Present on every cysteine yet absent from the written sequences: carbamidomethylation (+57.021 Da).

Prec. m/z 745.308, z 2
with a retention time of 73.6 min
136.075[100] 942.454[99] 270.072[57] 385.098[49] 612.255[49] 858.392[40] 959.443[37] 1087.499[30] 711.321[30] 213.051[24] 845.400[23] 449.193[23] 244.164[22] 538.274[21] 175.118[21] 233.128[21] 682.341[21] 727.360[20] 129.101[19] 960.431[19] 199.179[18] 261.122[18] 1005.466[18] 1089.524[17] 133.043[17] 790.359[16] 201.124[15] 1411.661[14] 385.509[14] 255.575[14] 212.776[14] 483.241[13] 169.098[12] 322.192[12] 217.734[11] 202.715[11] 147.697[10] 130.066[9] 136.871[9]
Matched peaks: 682.34 (y6+); 845.40 (y7+); 942.45 (y8+); 213.05 (b2+); 270.07 (b3+); 385.10 (b4+); 129.10 (y1-H2O+); 201.12 (y2-NH3+); 1087.50 (y9-H2O+); 233.13 (int(YP-CO)); 261.12 (int(YP)); 136.08 (Imm-Y)
Hits:
#1 DN(-17.03)GDYPYFETSAK (75%)
#2 something else (25%)

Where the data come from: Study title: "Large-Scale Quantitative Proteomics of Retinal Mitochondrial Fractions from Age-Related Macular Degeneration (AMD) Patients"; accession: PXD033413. The sample was taken from Homo sapiens. Sample details: material: retinal pigment epithelium, organelle-enriched fraction; clinical group: early AMD (Minnesota Grading System stage 2). Proteins were cut into peptides with trypsin. Note that the instrument was Orbitrap Fusion Lumos.